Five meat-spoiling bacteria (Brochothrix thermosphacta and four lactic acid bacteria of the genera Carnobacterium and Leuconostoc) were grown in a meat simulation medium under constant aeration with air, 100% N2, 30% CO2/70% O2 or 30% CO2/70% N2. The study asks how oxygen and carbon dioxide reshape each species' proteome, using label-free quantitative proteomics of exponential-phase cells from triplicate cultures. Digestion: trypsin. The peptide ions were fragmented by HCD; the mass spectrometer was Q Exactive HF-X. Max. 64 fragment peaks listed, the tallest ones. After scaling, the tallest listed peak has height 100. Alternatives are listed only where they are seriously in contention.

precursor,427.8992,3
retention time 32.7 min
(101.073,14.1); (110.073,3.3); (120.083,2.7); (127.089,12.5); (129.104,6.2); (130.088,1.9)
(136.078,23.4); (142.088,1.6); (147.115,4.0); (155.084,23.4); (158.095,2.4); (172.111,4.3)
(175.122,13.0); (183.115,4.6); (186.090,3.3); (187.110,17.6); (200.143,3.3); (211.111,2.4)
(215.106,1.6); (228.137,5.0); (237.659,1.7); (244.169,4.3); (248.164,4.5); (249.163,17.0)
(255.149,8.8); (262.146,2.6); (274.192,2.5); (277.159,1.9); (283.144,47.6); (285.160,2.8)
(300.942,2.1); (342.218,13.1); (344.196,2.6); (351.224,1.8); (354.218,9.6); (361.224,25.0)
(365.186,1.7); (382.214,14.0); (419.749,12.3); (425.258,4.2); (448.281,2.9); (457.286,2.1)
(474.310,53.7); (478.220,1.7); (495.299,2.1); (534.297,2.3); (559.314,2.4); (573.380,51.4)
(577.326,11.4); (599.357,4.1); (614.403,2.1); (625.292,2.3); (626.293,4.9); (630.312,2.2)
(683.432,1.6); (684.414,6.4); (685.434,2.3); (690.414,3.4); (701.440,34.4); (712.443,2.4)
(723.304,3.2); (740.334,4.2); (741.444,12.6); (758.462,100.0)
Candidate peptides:
1. DVAM(ox)HIAAVNPK [highly likely]
Mods: oxidation on M4
Elemental formula: C55H92N16O17S
Calculated mass: 1280.6547 Da
Precursor error: +16.4 ppm
Backbone bonds with an ion: 7 of 11
Source protein: Elongation factor Ts (tsf, A0A1D2K631)
Taxon: Brochothrix thermosphacta
Neutral mass: 1280.676 Da
Order taken from the database: D1-V2, A3-M4, V9-N10
Fragment assignments:
110.073 H immonium
129.104 y1-H2O
130.088 y1-NH3
147.115 y1
187.110 a2
215.106 b2
244.169 y2
425.258 y8^2
457.286 y4
534.297 y10^2
599.357 y6
712.443 y7